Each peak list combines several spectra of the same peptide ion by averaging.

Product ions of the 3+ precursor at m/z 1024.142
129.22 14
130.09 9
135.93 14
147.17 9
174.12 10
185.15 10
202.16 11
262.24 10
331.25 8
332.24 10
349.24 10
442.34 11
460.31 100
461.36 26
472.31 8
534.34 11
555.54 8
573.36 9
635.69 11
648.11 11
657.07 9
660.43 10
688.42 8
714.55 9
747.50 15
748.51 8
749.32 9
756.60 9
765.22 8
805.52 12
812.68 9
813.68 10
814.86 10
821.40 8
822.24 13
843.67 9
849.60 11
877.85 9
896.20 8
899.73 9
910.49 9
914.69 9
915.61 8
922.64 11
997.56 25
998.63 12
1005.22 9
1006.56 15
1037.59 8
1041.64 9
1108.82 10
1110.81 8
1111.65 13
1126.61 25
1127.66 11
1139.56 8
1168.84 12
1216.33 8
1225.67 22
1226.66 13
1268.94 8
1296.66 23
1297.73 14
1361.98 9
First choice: NSFNATVDGVTHSN(+0.98)SEIAVESYSSIPSEK, 0.98
Molecular formula: C130H200N34O52 | Monoisotopic mass: 3069.4051 Da | Matched intensity: 60% | Residues whose order the peaks leave open: N1-S2, N4-A5, T6-D8, G9-N14, S15-I17, P26-E28
Peak labels: 147.17 (y1); 460.31 (y4); 573.36 (y5); 660.43 (y6); 747.50 (y7); 910.49 (y8); 997.56 (y9); 1126.61 (y10); 1225.67 (y11); 1296.66 (y12); 813.68 (y15(2+)); 1111.65 (y21(2+)); 1361.98 (y26(2+)); 202.16 (b2); 349.24 (b3); 534.34 (b5); 1037.59 (b20(2+)); 129.22 (y1-18); 442.34 (y4-18); 185.15 (b2-17); 331.25 (b3-18); 332.24 (b3-17); 714.55 (b14-18(2+)); 174.12 (a2); 821.40 (a8); 914.69 (y17(2+) or b18-18(2+)); 461.36 (y4 M+1); 748.51 (y7 M+1); 998.63 (y9 M+1); 1127.66 (y10 M+1); 1297.73 (y12 M+1)

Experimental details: This sample is of Zea mays origin. Fragmentation = HCD. Fragment masses are of low resolution, good to about 0.5 m/z.